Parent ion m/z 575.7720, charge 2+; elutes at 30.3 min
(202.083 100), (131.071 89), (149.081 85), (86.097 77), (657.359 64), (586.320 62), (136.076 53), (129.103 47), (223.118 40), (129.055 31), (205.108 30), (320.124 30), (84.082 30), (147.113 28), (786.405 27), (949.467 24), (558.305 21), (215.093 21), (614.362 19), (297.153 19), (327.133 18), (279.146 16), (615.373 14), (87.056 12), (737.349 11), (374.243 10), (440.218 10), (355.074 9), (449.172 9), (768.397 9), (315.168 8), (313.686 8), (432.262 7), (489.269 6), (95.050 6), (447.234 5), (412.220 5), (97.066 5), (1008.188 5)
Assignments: 147.113 (y1 +K); 374.243 (y3 +NI); 489.269 (y4 +D); 586.320 (y5 +P); 657.359 (y6 +A); 786.405 (y7 +E); 949.467 (y8 +Y); 202.083 (b2 +SN); 129.103 (y1-H2O); 768.397 (y7-H2O); 327.133 (int PDN); 440.218 (int PDNI); 84.082 (K-NH3 immonium); 86.097 (L/I immonium); 87.056 (N immonium); 136.076 (Y immonium)
Candidate: SNYEAPDNIK (confidence 99%)
Modified residues: none
Molecular formula: C49H75N13O19
Calculated mass: 1149.5302 Da
Matched intensity: 54%
Cleavages seen: 7 of 9
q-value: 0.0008

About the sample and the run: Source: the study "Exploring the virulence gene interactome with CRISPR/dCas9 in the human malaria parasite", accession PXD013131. The sample was obtained from Plasmodium falciparum 3D7. Formaldehyde cross-linked ring-stage parasites, nuclear chromatin sonicated, anti-HA immunoprecipitation of dCas9-3HA, on-bead trypsin/LysC digestion, C18 StageTip desalting; nanoLC-MS/MS data-dependent label-free on Q Exactive HF-X. Conditions of this sample: strain: 3D7. Enzymatic digestion was performed using trypsin. Instrument: Q Exactive HF-X; fragmentation: HCD.